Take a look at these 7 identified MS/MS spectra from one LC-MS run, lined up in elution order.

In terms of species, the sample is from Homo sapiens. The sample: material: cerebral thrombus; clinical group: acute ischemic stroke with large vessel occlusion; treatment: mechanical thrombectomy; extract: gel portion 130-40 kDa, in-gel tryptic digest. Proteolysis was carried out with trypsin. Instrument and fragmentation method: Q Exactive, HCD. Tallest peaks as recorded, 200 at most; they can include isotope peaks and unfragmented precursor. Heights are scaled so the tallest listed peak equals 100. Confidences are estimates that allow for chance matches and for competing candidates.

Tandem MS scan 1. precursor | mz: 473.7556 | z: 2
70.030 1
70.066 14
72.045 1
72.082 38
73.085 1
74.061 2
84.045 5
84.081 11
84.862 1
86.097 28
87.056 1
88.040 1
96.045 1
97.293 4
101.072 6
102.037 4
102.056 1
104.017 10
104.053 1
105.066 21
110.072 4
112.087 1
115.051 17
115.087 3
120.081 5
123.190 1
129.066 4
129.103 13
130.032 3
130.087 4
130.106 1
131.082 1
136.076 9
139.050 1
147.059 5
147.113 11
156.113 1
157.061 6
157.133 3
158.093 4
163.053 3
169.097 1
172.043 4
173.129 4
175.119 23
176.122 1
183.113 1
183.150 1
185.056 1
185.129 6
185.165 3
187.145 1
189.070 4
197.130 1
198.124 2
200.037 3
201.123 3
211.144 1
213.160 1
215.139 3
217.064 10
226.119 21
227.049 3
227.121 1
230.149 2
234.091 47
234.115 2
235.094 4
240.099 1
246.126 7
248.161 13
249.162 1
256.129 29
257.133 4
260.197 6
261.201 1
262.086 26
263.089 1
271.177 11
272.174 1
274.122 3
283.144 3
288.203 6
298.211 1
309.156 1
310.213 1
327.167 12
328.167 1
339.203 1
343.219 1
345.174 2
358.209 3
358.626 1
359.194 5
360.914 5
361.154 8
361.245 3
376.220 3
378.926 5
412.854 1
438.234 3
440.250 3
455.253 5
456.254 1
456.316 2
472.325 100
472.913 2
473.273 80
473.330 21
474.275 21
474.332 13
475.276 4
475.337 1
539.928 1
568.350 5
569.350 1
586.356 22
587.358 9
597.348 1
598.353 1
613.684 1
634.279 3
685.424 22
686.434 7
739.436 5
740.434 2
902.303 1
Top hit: SC[Propionamide]VLPQTK
Conf.: confident, 98%
Ion assignments: 234.091 a(2); 72.082 immonium V; 86.097 immonium L/I; 262.086 b(2); 586.356 y(5); 685.424 y(6); 226.119 internal PQ; 70.066 immonium P; 129.103 y(1)-H2O; 248.161 y(2); 327.167 internal PQT; 147.113 y(1); 84.081 immonium K-NH3; 587.358 y(5) iso1; 361.154 b(3); 686.434 y(6) iso1; 246.126 internal C[Propionamide]V-CO; 101.072 immonium Q; 568.350 y(5)-H2O; 84.045 immonium Q-NH3; 359.194 y(3)-NH3; 235.094 a(2) iso1; 130.087 y(1)-NH3; 376.220 y(3); 440.250 internal LPQT; 274.122 internal C[Propionamide]V; 358.209 y(3)-H2O; 185.165 internal VL-CO; 230.149 y(2)-H2O; 74.061 immonium T; 198.124 internal PQ-CO; 227.121 internal PQ iso1; 263.089 b(2) iso1; 339.203 internal LPQ; 310.213 internal VLP; 249.162 y(2) iso1; 309.156 internal PQT-H2O; 213.160 internal VL; 211.144 internal LP; 569.350 y(5)-H2O iso1; 328.167 internal PQT iso1; 183.150 internal LP-CO; 130.106 y(1)-H2O iso1; 73.085 immonium V iso1; 343.219 y(6)²⁺

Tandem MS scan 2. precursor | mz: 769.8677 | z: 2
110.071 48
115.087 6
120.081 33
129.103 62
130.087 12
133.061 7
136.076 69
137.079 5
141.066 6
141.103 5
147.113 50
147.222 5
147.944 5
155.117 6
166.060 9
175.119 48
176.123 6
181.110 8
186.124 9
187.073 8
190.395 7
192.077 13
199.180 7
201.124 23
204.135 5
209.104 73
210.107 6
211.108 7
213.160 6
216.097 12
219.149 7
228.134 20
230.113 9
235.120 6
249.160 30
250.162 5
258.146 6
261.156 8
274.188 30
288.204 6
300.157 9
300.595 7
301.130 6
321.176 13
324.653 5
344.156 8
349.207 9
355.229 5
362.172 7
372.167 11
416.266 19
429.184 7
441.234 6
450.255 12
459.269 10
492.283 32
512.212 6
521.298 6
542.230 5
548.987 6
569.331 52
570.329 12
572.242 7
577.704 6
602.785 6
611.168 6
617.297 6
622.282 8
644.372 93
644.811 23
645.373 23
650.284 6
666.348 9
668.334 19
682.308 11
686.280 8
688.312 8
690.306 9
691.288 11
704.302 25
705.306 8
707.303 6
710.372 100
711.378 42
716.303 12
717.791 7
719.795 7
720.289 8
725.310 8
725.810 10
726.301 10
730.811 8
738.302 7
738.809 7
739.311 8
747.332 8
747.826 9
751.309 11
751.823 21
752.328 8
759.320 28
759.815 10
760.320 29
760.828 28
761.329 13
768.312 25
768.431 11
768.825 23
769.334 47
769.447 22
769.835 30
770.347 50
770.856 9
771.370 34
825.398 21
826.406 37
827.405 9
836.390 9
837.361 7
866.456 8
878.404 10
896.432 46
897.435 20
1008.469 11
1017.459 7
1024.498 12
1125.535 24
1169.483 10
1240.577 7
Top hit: ADINTQADPYTTTK
Conf.: confident, 99%
Ion assignments: 710.372 y(6); 136.076 immonium Y; 129.103 y(1)-H2O; 147.113 y(1); 896.432 y(8); 711.378 y(6) iso1; 1125.535 y(10); 825.398 y(7); 897.435 y(8) iso1; 668.334 y(12)-NH3²⁺; 450.255 y(4); 1024.498 y(9); 130.087 y(1)-NH3; 300.157 b(3); 349.207 y(3); 344.156 internal NTQ; 187.073 b(2); 362.172 internal PYT; 137.079 immonium Y iso1

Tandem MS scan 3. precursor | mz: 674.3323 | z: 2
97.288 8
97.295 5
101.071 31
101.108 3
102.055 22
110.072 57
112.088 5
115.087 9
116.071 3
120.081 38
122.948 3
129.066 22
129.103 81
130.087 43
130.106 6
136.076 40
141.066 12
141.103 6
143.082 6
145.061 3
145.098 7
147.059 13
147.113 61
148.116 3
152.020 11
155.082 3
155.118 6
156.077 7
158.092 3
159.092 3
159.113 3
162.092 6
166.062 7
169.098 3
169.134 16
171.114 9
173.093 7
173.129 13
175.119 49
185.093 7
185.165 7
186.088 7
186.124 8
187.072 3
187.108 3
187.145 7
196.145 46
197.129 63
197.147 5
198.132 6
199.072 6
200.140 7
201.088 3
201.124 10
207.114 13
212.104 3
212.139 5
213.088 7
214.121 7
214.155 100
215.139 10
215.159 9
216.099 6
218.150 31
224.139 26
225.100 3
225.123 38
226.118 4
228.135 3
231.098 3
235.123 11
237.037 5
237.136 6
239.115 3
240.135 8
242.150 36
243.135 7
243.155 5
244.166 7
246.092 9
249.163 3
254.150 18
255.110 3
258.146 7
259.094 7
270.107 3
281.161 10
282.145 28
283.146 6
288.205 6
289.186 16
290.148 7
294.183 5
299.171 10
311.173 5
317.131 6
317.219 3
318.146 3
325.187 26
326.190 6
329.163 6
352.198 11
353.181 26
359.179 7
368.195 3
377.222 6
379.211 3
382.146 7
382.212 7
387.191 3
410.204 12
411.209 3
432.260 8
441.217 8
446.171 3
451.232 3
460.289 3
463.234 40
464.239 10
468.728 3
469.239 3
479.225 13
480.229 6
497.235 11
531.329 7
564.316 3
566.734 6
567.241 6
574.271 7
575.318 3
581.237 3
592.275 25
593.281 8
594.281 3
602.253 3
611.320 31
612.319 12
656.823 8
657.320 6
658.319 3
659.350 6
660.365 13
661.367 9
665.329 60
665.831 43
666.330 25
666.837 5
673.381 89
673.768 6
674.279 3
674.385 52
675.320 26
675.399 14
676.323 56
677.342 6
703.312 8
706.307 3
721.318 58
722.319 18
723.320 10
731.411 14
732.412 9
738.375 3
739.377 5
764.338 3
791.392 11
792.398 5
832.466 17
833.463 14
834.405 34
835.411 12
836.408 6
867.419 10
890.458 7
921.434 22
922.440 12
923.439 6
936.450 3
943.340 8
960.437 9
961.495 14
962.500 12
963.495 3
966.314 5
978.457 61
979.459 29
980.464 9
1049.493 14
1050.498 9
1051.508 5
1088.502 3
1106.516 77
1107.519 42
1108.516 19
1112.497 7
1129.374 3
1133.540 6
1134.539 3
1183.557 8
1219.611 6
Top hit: QLGAGSIEEC[Propionamide]AAK
Conf.: confident, 99%
Ion assignments: 214.155 a(2); 129.103 y(1)-H2O; 1106.516 y(11); 147.113 y(1); 978.457 y(9); 665.329 precursor-H2O²⁺; 721.318 y(6); 130.087 y(1)-NH3; 665.831 precursor-H2O²⁺ iso1; 1107.519 y(11) iso1; 463.234 y(4); 225.123 b(2)-NH3; 242.150 b(2); 834.405 y(7); 101.071 a(1); 218.150 y(2); 979.459 y(9) iso1; 282.145 b(3)-NH3; 353.181 b(4)-NH3; 224.139 b(2)-H2O; 592.275 y(5); 666.330 precursor-H2O²⁺ iso2; 129.066 internal GA; 921.434 y(8); 102.055 immonium E; 1108.516 y(11) iso2; 722.319 y(6) iso1; 289.186 y(3); 1049.493 y(10); 835.411 y(7) iso1; 922.440 y(8) iso1; 410.204 b(5)-NH3; 352.198 b(4)-H2O; 497.235 b(6)-NH3; 867.419 b(9)-H2O; 201.124 y(2)-NH3; 281.161 b(3)-H2O; 299.171 b(3); 215.139 internal IE-CO; 464.239 y(4) iso1; 723.320 y(6) iso2; 215.159 a(2) iso1; 980.464 y(9) iso2; 246.092 internal C[Propionamide]A; 1050.498 y(10) iso1; 960.437 y(9)-H2O; 115.087 internal AA-CO; 171.114 internal LG; 703.312 y(6)-H2O; 240.135 internal GSI-H2O; 593.281 y(5) iso1; 574.271 y(5)-H2O; 1112.497 b(11)-H2O; 200.140 y(2)-H2O; 186.088 internal GAG; 243.135 internal IE; 259.094 internal EE; 258.146 internal GSI; 130.106 y(1)-H2O iso1; 317.131 internal C[Propionamide]AA; 216.099 internal AGS; 836.408 y(7) iso2; 143.082 internal AA; 923.439 y(8) iso2; 283.146 b(3)-NH3 iso1; 243.155 b(2) iso1; 1051.508 y(10) iso2; 666.837 precursor-H2O²⁺ iso3; 231.098 internal EE-CO; 148.116 y(1) iso1; 145.061 internal GS; 446.171 internal EC[Propionamide]AA; 594.281 y(5) iso2; 738.375 b(8)-H2O; 411.209 b(5)-NH3 iso1; 1088.502 y(11)-H2O; 101.108 immonium K

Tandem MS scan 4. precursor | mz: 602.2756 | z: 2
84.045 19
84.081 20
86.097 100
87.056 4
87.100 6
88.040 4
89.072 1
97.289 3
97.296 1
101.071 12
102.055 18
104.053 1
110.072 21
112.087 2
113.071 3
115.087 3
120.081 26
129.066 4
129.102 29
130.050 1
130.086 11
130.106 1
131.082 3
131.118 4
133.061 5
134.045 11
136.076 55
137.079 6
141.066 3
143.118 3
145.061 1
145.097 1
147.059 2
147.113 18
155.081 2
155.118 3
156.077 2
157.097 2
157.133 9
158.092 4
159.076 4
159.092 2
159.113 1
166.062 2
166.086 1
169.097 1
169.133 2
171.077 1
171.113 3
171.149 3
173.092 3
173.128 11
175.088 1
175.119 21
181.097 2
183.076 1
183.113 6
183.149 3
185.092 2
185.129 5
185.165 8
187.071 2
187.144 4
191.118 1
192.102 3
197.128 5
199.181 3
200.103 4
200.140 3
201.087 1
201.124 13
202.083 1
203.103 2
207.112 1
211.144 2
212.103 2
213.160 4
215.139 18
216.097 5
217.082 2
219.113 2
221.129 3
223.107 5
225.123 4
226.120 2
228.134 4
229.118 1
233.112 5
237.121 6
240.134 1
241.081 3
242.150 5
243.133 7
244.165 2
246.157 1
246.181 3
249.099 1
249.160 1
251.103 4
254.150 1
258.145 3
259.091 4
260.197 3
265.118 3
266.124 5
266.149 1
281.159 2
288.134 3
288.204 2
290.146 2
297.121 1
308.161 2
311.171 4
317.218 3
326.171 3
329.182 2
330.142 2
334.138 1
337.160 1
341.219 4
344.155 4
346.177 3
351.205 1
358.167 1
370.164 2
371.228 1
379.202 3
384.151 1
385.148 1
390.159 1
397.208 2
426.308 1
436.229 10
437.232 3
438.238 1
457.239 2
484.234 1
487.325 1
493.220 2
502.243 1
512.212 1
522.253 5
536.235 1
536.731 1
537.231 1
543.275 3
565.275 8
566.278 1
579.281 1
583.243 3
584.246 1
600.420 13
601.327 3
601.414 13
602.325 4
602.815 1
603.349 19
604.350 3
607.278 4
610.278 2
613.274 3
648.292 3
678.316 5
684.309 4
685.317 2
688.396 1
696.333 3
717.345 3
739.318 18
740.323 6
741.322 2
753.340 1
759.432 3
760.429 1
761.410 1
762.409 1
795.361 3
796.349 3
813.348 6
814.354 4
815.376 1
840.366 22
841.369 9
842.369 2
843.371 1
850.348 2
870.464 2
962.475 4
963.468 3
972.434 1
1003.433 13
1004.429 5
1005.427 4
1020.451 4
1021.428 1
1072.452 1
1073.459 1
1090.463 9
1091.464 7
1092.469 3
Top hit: LSYTC[Propionamide]EGGFR
Conf.: confident, 99%
Ion assignments: 86.097 immonium L/I; 136.076 immonium Y; 120.081 immonium F; 840.366 y(7); 175.119 y(1); 84.045 immonium E-H2O; 739.318 y(6); 102.055 immonium E; 201.124 b(2); 1003.433 y(8); 173.128 a(2); 436.229 y(4); 1090.463 y(9); 841.369 y(7) iso1; 565.275 y(5); 1091.464 y(9) iso1; 183.113 b(2)-H2O; 237.121 internal YT-CO; 740.323 y(6) iso1; 137.079 immonium Y iso1; 87.100 immonium L/I iso1; 1004.429 y(8) iso1; 223.107 internal SY-CO; 158.092 y(1)-NH3; 159.076 internal EG-CO; 251.103 internal SY; 1005.427 y(8) iso2; 265.118 internal YT; 437.232 y(4) iso1; 1092.469 y(9) iso2; 346.177 b(3)-H2O; 842.369 y(7) iso2; 741.322 y(6) iso2; 112.087 immonium R-NH3; 370.164 y(6)²⁺; 187.071 internal EG; 1072.452 y(9)-H2O; 537.231 y(9)-H2O²⁺ iso1; 843.371 y(7) iso3; 536.731 y(9)-H2O²⁺; 438.238 y(4) iso2; 566.278 y(5) iso1; 1073.459 y(9)-H2O iso1

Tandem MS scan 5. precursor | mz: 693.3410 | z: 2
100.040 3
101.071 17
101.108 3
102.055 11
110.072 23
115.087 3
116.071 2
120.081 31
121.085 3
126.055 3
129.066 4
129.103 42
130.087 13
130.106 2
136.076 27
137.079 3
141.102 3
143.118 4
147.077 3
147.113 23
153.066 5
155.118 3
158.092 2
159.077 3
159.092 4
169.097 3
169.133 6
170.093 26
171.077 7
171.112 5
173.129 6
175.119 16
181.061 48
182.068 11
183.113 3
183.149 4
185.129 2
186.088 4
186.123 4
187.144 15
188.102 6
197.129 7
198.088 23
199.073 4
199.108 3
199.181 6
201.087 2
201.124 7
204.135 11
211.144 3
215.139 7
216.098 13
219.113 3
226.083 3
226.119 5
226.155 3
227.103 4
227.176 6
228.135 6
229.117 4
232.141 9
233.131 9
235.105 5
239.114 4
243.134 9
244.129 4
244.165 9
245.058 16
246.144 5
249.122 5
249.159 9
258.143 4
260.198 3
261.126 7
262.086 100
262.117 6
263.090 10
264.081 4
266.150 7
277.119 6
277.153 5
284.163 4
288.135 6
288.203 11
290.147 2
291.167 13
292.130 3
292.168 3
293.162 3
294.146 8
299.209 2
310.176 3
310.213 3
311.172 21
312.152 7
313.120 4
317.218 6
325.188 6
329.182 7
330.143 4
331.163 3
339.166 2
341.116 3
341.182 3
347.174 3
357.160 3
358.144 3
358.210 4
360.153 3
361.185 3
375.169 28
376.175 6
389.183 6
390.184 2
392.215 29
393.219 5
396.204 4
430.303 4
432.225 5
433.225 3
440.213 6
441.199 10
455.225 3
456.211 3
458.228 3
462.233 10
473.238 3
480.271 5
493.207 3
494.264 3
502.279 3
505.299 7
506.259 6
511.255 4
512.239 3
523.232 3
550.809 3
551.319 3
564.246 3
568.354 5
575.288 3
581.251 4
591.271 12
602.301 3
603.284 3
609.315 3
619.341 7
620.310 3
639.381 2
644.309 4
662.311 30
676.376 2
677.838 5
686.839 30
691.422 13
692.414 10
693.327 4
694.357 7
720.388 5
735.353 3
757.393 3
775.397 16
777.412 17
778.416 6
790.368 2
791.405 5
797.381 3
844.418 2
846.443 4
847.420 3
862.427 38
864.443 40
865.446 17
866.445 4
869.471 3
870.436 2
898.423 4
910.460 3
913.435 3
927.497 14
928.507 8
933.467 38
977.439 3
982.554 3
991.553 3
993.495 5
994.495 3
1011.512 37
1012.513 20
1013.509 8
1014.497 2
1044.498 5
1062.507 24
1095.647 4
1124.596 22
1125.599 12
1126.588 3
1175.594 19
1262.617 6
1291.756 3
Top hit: NM[Oxidation]LFSGTNITSGK
Conf.: confident, 99%
Ion assignments: 262.086 b(2); 129.103 y(1)-H2O; 864.443 y(9); 1011.512 y(10); 120.081 immonium F; 392.215 y(4); 375.169 b(3); 198.088 b(2)-CH4SO; 147.113 y(1); 1124.596 y(11); 311.172 b(3)-CH4SO; 1012.513 y(10) iso1; 777.412 y(8); 865.446 y(9) iso1; 245.058 b(2)-NH3; 130.087 y(1)-NH3; 291.167 y(3); 1125.599 y(11) iso1; 204.135 y(2); 263.090 b(2) iso1; 1013.509 y(10) iso2; 505.299 y(5); 619.341 y(6); 329.182 internal TNI; 778.416 y(8) iso1; 506.259 y(10)²⁺; 376.175 b(3) iso1; 720.388 y(7); 393.219 y(4) iso1; 993.495 y(10)-H2O; 866.445 y(9) iso2; 186.123 y(2)-H2O; 360.153 internal SGTN; 101.108 immonium K; 994.495 y(10)-H2O iso1; 358.144 b(3)-NH3; 977.439 b(9)-NH3; 121.085 immonium F iso1; 357.160 b(3)-H2O; 310.176 y(6)²⁺; 847.420 y(9)-NH3; 292.130 internal FSG; 292.168 y(3) iso1; 347.174 a(3); 130.106 y(1)-H2O iso1

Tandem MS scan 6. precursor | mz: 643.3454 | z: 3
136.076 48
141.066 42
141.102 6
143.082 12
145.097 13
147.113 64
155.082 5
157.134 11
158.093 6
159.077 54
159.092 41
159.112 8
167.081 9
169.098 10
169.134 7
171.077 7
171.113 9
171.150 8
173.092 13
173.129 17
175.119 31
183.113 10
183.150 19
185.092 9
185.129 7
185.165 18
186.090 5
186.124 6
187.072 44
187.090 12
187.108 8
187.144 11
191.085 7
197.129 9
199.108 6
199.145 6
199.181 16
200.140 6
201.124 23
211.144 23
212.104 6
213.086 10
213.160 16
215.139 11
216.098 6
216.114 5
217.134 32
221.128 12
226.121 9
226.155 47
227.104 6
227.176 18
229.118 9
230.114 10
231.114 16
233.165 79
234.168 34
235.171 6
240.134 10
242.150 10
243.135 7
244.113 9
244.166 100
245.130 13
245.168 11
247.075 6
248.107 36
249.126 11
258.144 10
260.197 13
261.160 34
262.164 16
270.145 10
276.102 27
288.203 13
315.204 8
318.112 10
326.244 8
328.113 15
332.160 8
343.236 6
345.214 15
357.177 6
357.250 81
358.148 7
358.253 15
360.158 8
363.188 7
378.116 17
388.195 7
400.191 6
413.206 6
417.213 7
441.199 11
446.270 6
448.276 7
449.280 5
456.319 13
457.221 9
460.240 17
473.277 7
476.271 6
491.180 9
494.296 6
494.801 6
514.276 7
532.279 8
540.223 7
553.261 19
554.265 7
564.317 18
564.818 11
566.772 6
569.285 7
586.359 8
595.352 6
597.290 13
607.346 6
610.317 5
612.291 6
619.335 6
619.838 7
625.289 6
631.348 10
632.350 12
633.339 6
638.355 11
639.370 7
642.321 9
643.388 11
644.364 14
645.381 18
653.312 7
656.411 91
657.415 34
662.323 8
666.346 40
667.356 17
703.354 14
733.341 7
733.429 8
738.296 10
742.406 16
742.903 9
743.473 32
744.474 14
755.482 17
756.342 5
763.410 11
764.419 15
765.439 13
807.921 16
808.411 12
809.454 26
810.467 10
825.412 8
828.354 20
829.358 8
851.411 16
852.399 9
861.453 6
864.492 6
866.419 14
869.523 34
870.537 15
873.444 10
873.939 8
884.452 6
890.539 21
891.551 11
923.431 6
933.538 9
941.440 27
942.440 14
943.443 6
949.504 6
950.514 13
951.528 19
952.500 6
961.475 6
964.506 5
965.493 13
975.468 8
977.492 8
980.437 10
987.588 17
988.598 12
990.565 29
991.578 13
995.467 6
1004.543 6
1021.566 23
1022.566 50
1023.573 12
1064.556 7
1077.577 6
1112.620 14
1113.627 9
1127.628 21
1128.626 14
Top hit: TC[Propionamide]PKPDDLPFSTVVPLK
Conf.: confident, 99%
Ion assignments: 357.250 y(3); 147.113 y(1); 248.107 a(2); 743.473 y(7); 276.102 b(2); 941.440 b(8); 890.539 y(8); 828.354 b(7); 987.588 y(9); 358.253 y(3) iso1; 942.440 b(8) iso1; 744.474 y(7) iso1; 260.197 y(2); 456.319 y(4); 988.598 y(9) iso1; 829.358 b(7) iso1; 943.443 b(8) iso2; 494.296 y(9)²⁺; 494.801 y(9)²⁺ iso1; 923.431 b(8)-H2O

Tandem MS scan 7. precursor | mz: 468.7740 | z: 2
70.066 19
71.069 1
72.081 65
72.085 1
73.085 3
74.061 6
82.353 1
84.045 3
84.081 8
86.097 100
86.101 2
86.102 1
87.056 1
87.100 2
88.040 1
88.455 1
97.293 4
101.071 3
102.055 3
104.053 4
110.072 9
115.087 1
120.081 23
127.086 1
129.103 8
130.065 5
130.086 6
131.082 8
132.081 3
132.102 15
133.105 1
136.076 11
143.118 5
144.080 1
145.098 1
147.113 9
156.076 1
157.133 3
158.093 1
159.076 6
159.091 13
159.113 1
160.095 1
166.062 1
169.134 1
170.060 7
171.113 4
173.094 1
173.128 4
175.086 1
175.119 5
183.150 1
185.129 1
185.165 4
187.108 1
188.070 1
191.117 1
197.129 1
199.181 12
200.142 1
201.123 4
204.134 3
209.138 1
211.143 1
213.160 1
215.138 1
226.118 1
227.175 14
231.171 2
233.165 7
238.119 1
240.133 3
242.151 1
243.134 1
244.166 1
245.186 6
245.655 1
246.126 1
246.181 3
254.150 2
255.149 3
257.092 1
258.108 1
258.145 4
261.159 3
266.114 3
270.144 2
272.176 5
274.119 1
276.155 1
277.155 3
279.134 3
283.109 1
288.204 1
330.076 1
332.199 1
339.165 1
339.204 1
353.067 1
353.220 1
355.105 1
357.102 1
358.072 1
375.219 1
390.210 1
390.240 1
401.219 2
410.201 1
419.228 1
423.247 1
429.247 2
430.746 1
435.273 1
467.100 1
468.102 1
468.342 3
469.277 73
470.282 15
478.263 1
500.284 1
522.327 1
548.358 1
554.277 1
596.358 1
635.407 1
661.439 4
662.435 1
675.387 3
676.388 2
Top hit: TLC[Propionamide]IFLR
Conf.: probable, 90%
Ion assignments: 86.097 immonium L/I; 120.081 immonium F; 74.061 a(1); 175.119 y(1); 197.129 b(2)-H2O; 215.138 b(2); 548.358 y(4); 288.204 y(2); 435.273 y(3); 158.093 y(1)-NH3